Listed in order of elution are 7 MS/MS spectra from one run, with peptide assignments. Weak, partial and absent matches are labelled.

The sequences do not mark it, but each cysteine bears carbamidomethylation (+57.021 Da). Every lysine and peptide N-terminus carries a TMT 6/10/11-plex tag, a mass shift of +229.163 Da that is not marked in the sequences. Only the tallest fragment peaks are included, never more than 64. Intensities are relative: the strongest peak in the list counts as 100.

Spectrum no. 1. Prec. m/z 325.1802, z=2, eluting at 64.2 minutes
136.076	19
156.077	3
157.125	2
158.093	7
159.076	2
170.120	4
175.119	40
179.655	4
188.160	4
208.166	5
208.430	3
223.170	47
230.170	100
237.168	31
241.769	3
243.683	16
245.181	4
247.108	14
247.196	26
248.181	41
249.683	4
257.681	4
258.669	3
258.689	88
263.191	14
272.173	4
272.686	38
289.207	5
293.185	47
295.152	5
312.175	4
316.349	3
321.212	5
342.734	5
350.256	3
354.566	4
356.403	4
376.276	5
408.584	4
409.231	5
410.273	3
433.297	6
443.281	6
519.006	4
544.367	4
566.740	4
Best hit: no peptide assigned

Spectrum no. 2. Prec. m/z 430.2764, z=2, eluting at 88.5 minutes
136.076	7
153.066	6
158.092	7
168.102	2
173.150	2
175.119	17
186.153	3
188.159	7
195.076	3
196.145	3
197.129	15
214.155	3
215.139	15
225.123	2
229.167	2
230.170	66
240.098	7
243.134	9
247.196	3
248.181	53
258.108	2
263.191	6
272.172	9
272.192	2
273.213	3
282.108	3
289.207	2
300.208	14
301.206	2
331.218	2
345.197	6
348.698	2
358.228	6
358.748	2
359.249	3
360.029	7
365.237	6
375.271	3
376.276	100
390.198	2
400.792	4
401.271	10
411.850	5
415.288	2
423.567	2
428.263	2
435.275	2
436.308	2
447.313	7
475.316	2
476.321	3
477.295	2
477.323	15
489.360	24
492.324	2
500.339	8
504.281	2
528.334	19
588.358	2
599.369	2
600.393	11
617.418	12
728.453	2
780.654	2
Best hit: no reliable match

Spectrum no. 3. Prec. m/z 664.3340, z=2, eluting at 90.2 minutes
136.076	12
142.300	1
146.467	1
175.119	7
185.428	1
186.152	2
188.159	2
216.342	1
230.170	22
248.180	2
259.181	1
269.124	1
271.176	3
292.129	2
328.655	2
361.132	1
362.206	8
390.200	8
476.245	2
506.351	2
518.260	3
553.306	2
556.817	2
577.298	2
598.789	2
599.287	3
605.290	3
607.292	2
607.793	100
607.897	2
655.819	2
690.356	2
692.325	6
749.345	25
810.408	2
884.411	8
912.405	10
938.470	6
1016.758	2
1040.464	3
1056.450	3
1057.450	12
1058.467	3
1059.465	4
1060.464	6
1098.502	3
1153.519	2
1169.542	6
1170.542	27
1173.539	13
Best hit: CQSSGYQRI (confidence 98%)
Modified residues: only the fixed ones
Theoretical neutral mass: 1326.6553 Da
Residues the ladder does not order: none
Fragment assignments: [(136.076, "Imm-Y"), (230.170, "tag ion"), (271.176, "y_2-NH3"), (362.206, "a_1"), (390.200, "b_1"), (518.260, "b_2"), (577.298, "a_3"), (598.789, "b_8(2+)"), (605.290, "b_3"), (655.819, "precursor-NH3(2+)"), (692.325, "b_4"), (749.345, "b_5"), (810.408, "y_7"), (884.411, "a_6"), (912.405, "b_6"), (938.470, "y_8"), (1040.464, "b_7")]

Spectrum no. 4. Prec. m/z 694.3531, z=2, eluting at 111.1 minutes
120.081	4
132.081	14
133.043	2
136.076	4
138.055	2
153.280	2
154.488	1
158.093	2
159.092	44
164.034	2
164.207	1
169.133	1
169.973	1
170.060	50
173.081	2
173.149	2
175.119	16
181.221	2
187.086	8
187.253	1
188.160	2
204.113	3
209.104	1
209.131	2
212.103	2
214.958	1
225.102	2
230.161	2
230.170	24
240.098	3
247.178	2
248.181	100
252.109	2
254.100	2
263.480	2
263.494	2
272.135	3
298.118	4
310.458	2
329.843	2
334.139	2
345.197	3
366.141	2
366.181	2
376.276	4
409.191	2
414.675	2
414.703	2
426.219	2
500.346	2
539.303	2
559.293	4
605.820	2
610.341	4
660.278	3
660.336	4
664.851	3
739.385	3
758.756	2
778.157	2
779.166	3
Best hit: no peptide assigned

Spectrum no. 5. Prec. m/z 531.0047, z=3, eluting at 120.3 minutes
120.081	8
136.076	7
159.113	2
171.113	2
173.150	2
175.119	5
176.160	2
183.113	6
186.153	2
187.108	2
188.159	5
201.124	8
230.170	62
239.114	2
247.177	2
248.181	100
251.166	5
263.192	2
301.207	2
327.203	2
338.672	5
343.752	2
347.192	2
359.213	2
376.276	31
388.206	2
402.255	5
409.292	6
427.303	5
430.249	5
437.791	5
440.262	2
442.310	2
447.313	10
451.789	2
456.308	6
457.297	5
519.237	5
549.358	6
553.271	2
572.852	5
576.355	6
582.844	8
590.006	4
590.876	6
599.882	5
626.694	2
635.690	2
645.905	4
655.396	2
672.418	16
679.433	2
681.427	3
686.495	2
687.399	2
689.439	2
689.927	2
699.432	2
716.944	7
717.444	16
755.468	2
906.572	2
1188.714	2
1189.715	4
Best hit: not identified

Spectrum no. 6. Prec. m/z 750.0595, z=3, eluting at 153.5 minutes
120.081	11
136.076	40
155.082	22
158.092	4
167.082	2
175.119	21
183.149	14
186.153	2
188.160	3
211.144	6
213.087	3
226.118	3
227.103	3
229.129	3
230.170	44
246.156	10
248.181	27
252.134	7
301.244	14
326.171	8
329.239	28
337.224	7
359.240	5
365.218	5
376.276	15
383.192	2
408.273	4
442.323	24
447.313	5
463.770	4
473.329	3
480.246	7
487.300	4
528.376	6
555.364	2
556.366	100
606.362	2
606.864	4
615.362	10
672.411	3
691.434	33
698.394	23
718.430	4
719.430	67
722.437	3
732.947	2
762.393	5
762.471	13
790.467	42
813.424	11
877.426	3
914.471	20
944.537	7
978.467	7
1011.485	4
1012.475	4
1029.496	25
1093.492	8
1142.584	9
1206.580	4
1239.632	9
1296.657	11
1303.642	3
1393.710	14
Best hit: not identified

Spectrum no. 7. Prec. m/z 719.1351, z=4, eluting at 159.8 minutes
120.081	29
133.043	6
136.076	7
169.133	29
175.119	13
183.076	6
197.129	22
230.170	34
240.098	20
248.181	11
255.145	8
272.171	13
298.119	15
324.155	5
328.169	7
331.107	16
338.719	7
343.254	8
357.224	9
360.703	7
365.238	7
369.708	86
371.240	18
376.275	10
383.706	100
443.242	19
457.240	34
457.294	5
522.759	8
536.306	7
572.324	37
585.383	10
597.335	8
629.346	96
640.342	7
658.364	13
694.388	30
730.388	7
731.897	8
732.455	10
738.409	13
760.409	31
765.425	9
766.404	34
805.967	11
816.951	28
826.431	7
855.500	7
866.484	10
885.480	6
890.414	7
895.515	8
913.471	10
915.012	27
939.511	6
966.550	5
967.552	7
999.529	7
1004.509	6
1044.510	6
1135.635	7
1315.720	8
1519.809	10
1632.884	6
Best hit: none found

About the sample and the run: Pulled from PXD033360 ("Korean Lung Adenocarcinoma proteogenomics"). Taxonomy: Homo sapiens. Conditions of this sample: material: lung tissue; clinical group: never-smoker lung adenocarcinoma without EGFR or ALK alteration; extract: tryptic peptides, high-pH reversed-phase fraction, global proteome; fraction: 24. Digestion enzyme: trypsin. These are HCD spectra acquired on Q Exactive.